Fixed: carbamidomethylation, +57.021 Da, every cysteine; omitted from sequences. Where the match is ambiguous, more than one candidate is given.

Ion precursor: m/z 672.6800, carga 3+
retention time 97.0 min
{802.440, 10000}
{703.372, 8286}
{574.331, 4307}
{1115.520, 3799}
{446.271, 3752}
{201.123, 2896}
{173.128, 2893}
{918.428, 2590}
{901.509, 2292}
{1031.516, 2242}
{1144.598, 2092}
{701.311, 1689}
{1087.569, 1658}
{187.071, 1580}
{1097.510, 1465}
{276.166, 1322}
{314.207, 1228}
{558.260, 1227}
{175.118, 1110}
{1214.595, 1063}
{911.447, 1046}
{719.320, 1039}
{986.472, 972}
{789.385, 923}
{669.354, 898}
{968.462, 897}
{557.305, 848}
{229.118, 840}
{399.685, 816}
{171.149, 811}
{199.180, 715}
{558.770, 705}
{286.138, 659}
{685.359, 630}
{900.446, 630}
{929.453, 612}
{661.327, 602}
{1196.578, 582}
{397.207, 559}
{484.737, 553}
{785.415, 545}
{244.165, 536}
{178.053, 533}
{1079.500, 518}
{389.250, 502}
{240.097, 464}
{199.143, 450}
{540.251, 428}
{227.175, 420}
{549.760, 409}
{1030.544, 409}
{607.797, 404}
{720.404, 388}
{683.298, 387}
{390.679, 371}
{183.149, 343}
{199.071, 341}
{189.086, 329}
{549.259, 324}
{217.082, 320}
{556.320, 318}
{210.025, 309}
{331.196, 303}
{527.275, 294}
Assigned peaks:
  171.149 int(VV-CO)
  175.118 y1
  187.071 int(GE)
  189.086 a2
  199.071 b2-H2O
  199.143 int(VV)
  201.123 int(EV-CO)
  217.082 b2
  229.118 int(EV)
  276.166 y2
  286.138 int(GEV)
  389.250 y3
  397.207 int(PLGE)
  399.685 b8-H2O++
  446.271 y4
  484.737 b10-H2O++
  549.259 b11-H2O++
  549.760 b11-H2O++ isotope
  556.320 y5-H2O
  557.305 y5-NH3
  558.260 b11++
  574.331 y5
  607.797 b12++
  685.359 y6-H2O
  701.311 b7-H2O
  703.372 y6
  719.320 b7
  785.415 y7-NH3
  802.440 y7
  901.509 y8
  911.447 b9-H2O
  929.453 b9
  968.462 b10-H2O
  986.472 b10
  1030.544 y9
  1087.569 y10
  1097.510 b11-H2O
  1115.520 b11
  1196.578 b12-H2O
  1214.595 b12
Top hit: ESTEKGSPLGEVVEQGITR - fair or ESTEKGSPLGEVVEQGLTR - speculative
These differ only by I and L, which have the same mass.

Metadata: Organisms in this study: Homo sapiens and Mus musculus. Proteins were subjected to digestion with trypsin. Instrument of acquisition: Q Exactive.